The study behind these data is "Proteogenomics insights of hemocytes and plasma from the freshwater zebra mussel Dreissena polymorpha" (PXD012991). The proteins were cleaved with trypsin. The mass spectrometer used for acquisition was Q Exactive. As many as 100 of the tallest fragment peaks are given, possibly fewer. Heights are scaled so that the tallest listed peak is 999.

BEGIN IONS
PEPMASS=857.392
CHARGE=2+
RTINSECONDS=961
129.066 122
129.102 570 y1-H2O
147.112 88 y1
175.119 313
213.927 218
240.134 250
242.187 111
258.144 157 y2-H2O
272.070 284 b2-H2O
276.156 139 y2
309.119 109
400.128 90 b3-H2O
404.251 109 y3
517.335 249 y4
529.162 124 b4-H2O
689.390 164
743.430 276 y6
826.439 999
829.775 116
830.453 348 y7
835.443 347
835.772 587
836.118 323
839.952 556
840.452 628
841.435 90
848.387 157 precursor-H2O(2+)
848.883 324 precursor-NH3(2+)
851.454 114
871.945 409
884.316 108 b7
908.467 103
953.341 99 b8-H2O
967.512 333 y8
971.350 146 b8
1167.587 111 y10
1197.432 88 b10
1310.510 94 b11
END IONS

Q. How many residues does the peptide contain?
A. The peptide has 14 residues.

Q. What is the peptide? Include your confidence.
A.
1. EC[+57.0215]QEAEHSPELKEK 0.99

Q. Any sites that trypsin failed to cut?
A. The number of missed sites is 1: after K12.